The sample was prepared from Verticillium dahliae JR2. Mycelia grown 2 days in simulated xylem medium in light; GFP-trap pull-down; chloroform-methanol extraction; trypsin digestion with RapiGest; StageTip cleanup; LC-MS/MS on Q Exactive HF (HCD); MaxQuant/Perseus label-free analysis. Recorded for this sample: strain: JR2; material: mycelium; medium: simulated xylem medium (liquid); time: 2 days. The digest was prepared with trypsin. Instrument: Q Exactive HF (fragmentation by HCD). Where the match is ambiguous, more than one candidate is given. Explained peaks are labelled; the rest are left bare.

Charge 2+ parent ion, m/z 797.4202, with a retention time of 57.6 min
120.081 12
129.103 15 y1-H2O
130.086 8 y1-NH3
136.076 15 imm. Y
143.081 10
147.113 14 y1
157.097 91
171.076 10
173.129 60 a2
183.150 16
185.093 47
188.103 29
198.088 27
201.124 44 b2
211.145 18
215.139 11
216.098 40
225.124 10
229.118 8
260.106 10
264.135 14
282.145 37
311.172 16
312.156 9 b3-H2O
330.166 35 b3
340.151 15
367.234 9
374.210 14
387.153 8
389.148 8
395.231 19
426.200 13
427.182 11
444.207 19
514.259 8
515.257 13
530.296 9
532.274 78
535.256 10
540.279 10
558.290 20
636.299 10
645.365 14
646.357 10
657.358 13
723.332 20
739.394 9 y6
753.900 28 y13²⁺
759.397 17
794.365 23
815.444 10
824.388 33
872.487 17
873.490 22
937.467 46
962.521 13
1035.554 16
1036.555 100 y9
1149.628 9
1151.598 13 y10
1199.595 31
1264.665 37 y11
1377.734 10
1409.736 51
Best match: SIELDPSLTQSYIK
ID confidence: firm
Mods: none
Monoisotopic mass: 1592.8298 Da
Mass error: -2.4 ppm
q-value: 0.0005
Neutral mass: 1592.826 Da
Order not fixed by the main ion series: P6-L8, T9-I13